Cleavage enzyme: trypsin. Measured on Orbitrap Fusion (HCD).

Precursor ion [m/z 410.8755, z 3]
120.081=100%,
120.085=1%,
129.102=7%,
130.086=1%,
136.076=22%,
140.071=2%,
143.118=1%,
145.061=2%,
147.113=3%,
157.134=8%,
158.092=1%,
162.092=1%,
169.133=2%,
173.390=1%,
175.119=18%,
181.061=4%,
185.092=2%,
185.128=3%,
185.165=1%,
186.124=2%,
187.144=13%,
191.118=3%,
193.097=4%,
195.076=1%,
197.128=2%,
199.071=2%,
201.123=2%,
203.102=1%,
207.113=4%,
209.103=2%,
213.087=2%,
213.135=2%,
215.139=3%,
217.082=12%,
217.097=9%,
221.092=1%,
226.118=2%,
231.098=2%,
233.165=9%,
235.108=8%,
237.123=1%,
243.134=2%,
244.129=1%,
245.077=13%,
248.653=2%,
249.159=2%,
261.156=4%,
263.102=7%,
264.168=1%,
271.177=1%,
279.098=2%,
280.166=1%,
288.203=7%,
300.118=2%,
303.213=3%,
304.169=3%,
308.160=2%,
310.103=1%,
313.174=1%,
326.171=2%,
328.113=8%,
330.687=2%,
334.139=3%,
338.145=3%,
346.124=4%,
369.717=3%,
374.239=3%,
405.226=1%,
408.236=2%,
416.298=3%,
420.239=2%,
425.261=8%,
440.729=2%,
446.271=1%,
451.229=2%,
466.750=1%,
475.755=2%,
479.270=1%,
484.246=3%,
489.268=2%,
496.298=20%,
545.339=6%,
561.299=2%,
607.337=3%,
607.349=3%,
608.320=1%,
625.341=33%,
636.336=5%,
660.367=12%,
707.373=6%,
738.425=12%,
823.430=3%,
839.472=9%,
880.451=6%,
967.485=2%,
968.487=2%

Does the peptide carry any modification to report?
No modification to report.

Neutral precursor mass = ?
1229.605 Da, the result of (m/z minus 1.00728) times 3.

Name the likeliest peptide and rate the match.
FDETIEAHIR - 99%

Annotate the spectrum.
immonium F 120.08, y_1-NH3+ 158.09, y_1+ 175.12, internal TI-CO 187.14, internal TI-H2O 197.13, internal ET-CO 203.10, internal AH 209.10, internal ET-H2O 213.09, y_3++ 213.14, internal TI 215.14, internal DE-CO 217.08, internal ET 231.10, a_2+ 235.11, internal IE 243.13, internal DE 245.08, y_4++ 248.65, b_2+ 263.10, y_2-NH3+ 271.18, y_2+ 288.20, y_5-H2O++ 304.17, y_5++ 313.17, internal DET-H2O 328.11, internal EAH 338.15, internal DET 346.12, y_6++ 369.72, y_3-NH3+ 408.24, y_7++ 420.24, y_3+ 425.26, internal IEAH 451.23, y_8-H2O++ 475.76, y_4-NH3+ 479.27, y_4+ 496.30, y_5-NH3+ 608.32, y_5+ 625.34, y_6+ 738.43, y_7+ 839.47

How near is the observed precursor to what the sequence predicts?
Against the calculated m/z of 410.8753, the error is +0.5 ppm.

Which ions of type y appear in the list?
y1, y2, y3, y4, y5, y6 and y7.